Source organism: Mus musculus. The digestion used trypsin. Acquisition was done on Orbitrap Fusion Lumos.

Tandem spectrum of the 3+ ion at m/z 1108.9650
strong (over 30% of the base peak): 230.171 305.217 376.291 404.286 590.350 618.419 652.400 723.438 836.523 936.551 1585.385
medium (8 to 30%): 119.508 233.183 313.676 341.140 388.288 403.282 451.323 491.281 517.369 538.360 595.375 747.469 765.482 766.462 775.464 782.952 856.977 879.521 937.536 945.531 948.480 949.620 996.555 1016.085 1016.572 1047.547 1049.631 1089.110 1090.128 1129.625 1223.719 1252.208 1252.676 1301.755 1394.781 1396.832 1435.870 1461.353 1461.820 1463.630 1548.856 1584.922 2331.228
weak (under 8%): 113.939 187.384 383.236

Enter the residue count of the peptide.
Residues: 27.

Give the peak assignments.
ion	m/z
y1	451.323
y2	538.360
y3	595.375
y4	652.400
y5	723.438
y7	879.521
y8	936.551
y9	1049.631
y13	1435.870
y18++	1016.085
b1	404.286
b2	517.369
b3	618.419
b4	765.482
b5	836.523
b6	949.620
b11++	775.464
b14++	945.531
b17++	1089.110
b21++	1252.208
b22++	1301.755
b4-H2O	747.469
b11-H2O++	766.462
b18-H2O++	1129.625
a1	376.291
whole tag	305.217

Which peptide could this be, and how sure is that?
(tmtpro)-VLTFALSEEVRPQDTVSVIGGVAGGSK(tmtpro)
ID confidence: 0.99
Other contenders: none close

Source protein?
Puromycin-sensitive aminopeptidase (Npepps, Q11011), residues 796 to 822.